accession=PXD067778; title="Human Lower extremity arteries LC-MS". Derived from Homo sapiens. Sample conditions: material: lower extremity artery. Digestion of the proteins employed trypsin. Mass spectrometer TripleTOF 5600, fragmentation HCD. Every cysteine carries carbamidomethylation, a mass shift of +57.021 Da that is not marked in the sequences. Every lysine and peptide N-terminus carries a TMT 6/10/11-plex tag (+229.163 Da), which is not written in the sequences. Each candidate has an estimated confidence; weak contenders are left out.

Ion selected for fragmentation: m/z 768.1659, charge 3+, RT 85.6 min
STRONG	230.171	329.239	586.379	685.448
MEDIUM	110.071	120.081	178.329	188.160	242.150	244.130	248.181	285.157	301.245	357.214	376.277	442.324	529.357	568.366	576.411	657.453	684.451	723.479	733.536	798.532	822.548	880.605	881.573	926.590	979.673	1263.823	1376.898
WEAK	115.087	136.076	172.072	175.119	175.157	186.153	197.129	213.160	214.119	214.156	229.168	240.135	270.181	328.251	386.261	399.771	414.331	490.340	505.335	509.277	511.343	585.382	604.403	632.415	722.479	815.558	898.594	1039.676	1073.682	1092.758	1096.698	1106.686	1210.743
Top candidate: VISGVLQLGNIVFKK
Est. probability: 99%
PTMs: only the fixed ones
Chemical formula: C100[13C]12H191N22[15N]3O25
Explained intensity: 83%
Protein's organism: Homo sapiens
Order not fixed by the main ion series: none
Marked peaks: 230.171: intact tag | 685.448: b(5) | 586.379: b(4) | 329.239: b(1) | 301.245: a(1) | 798.532: b(6) | 376.277: y(1) | 926.590: b(7) | 442.324: b(2) | 880.605: y(3) | 657.453: a(5) | 979.673: y(4) | 529.357: b(3) | 733.536: y(2) | 242.150: internal LQ | 1263.823: y(7) | 285.157: internal LGN | 120.081: imm F | 357.214: internal ISGV | 568.366: b(4)-H2O | 244.130: internal SGV | 1376.898: y(8) | 1210.743: b(10) | 490.340: y(4)^2 | 898.594: a(7) | 1096.698: b(9) | 1039.676: b(8) | 414.331: a(2) | 505.335: internal FK | 632.415: y(7)^2 | 214.156: internal LQ-CO | 1092.758: y(5) | 511.343: b(3)-H2O | 172.072: internal GN | 604.403: internal VFK | 213.160: internal VL | 270.181: internal GVL